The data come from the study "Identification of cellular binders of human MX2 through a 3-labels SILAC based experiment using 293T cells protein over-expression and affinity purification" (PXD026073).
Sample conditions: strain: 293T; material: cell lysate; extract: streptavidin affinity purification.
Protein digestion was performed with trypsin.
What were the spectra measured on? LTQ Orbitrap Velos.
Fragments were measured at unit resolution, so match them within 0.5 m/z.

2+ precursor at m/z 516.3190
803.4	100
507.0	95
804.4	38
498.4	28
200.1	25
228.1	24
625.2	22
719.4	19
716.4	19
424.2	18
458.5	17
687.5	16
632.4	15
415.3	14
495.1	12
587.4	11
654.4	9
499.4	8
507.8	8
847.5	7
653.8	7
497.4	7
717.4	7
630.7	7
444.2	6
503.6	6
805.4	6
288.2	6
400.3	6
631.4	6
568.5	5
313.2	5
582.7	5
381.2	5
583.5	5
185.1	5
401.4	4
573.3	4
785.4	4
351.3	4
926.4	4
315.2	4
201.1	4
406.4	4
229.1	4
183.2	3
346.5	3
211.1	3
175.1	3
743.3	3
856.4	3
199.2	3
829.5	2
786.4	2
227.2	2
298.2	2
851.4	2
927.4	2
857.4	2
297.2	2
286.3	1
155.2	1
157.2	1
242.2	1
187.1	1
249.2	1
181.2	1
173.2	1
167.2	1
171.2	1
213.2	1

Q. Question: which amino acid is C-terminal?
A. Arginine, symbol R.

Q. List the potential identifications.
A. ALQSPALGLR(+6.02)
ID confidence: 99%

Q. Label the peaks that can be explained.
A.
185.1 b2
313.2 b3
351.3 y3
400.3 b4
415.3 y8-18(2+)
424.2 y8(2+)
497.4 b5
507.0 precursor-18(2+)
632.4 y6
719.4 y7
829.5 y8-18
847.5 y8

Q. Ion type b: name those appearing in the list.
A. b2, b3, b4 and b5.

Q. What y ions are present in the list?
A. y3, y6, y7 and y8.

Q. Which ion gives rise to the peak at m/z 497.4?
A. The identity of the m/z 497.4 peak is b5: the first 5 residues (ALQSP), charge 1+.

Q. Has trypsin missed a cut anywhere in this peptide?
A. None.